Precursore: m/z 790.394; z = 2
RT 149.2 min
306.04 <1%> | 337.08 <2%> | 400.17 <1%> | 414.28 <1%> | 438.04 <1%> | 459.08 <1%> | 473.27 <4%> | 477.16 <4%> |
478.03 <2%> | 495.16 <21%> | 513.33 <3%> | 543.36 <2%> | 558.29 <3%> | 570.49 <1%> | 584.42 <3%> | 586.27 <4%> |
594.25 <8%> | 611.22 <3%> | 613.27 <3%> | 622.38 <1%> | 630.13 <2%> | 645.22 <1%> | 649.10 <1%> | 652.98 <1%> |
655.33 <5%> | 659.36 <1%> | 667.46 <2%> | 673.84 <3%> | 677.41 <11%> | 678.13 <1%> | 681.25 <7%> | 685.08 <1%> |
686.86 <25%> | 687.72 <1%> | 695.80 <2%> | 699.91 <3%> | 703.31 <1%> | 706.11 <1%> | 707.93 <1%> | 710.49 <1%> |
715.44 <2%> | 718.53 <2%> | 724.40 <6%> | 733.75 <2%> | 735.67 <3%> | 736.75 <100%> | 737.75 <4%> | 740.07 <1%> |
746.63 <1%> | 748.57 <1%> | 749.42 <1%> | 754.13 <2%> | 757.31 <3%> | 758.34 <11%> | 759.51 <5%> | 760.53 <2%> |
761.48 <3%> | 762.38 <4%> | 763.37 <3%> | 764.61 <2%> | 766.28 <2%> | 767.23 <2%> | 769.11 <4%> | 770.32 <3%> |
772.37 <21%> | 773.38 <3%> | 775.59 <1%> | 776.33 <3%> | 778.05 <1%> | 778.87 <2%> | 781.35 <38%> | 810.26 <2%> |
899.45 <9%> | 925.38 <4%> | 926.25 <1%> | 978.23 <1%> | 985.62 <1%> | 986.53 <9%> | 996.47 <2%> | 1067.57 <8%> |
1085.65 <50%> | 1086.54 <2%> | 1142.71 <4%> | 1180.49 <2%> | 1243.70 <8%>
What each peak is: {"y3": 337.08, "y5": 495.16, "y6": 594.25, "y7": 681.25, "y9": 925.38, "y12": 1180.49, "b3": 513.33, "b4": 584.42, "b5": 655.33, "b7": 899.45, "b8": 986.53, "b9": 1085.65, "b10": 1142.71, "b11": 1243.70, "y5-18": 477.16, "precursor-18(2+)": 781.35, "y9 isotope": 926.25, "b9 isotope": 1086.54}
ID: (tmt)-GILAADESVGTM(ox)GN
ID confidence: very strong
Other possibilities: none
PTMs: a TMT 6/10/11-plex tag on the N-terminus and oxidation on M12; Calculated mass: 1578.7762 Da; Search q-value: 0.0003; Protein: Fructose-bisphosphate aldolase B (Aldob, P00884); Location: 29-42

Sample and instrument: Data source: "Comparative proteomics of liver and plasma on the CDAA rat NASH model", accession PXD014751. The specimen is from Rattus norvegicus. Conditions of this sample: strain: Han Wistar (RjHan:WI); time: 12 weeks on diet; diet: CDAA and CSAA animals mixed in one TMT plex. Digestion was done with trypsin. Fragmentation by CID; spectra measured on Orbitrap Fusion Lumos. Fragment m/z values are accurate only to about 0.5.